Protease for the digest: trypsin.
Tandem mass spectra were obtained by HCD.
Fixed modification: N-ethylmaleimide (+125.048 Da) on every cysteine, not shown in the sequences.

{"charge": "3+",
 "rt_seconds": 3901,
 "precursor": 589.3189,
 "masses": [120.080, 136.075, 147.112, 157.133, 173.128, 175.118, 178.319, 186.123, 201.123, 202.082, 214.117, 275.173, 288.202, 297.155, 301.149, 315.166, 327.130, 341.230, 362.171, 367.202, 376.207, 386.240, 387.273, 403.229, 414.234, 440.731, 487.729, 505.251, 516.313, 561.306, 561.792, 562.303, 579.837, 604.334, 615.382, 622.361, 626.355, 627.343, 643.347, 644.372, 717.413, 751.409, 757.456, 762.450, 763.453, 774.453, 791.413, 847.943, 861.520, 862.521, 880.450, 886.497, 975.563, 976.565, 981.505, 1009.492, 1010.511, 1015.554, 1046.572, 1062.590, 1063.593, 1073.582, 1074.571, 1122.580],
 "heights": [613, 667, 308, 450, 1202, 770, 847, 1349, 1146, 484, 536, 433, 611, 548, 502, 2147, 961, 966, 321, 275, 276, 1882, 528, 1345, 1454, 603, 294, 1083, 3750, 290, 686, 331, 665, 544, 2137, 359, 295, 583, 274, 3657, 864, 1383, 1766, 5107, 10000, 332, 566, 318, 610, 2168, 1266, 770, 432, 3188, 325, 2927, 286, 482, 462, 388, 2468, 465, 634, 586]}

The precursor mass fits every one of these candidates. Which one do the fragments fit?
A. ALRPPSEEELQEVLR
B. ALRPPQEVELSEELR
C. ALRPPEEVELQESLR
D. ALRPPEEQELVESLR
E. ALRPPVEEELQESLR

Choice A, ALRPPSEEELQEVLR.

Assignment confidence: 99%
Identified fragments: 157.133 is a2, 175.118 is y1, 288.202 is y2, 341.230 is b3, 367.202 is b7-H2O++, 376.207 is b7++, 387.273 is y3, 440.731 is b8++, 505.251 is b9++, 516.313 is y4, 561.792 is b10++, 622.361 is b6, 626.355 is y5-H2O, 627.343 is y5-NH3, 644.372 is y5, 751.409 is b7, 757.456 is y6, 791.413 is y13++, 847.943 is y14++, 880.450 is b8, 886.497 is y7, 981.505 is a9, 1009.492 is b9, 1015.554 is y8, 1122.580 is b10
Looks chimeric with: LSNVFVIGAGAK/2 at m/z 588.34, with 147.112 is y1, 201.123 is b2, 275.173 is y3, 315.166 is b3, 403.229 is y5, 414.234 is b4, 561.306 is b5, 615.382 is y7, 762.450 is y8, 861.520 is y9, 975.563 is y10, 1062.590 is y11